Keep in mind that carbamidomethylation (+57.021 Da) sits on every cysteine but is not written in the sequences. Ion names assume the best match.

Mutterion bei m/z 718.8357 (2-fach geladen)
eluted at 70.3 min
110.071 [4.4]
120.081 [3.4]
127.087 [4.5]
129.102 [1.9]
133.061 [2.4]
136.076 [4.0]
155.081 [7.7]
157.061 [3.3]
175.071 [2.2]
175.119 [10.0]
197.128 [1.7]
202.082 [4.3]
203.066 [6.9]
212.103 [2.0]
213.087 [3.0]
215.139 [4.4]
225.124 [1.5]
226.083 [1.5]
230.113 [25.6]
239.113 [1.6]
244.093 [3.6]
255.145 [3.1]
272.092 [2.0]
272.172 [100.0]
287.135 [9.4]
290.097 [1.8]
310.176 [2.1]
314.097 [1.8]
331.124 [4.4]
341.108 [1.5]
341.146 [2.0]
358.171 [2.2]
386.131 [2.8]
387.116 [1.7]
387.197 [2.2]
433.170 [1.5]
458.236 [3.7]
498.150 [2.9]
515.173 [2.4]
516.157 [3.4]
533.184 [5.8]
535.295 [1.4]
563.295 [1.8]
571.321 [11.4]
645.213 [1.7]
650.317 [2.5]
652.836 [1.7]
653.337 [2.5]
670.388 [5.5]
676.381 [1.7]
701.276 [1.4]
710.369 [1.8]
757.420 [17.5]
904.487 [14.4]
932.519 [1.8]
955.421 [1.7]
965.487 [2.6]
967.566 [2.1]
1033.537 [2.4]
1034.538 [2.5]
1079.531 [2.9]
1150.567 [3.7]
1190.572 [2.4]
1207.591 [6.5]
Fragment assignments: y1 175.119 | y2 272.172 | y3 387.197 | y4 458.236 | y5 571.321 | y6 670.388 | y7 757.420 | y8 904.487 | y9 1033.537 | b2 203.066 | b3 290.097 | b5 533.184 | y2-NH3 255.145 | b4-H2O 386.131 | b4-NH3 387.116 | b5-H2O 515.173 | b5-NH3 516.157 | a2 175.071 | int(SN) 202.082 | int(DP) 213.087 | int(NE-H2O) 226.083 | int(NE) 244.093 | int(SNE) 331.124 | imm. F 120.081 | y9 M+1 1034.538
Leading candidate: SDSNEFSVIADPR
Probability: 99%
Theoretical neutral mass: 1435.6579 Da; Mass error: -0.8 ppm; Intensity explained: 63%; Bond coverage: 11 of 12; Protein: Endoplasmin (HSP90B1, P14625); Species: Homo sapiens; Precursor neutral mass: 1435.657 Da

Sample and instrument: organism=Homo sapiens. Conditions of this sample: method: Q Exactive, LC-MS/MS. The peptide ions were fragmented by HCD.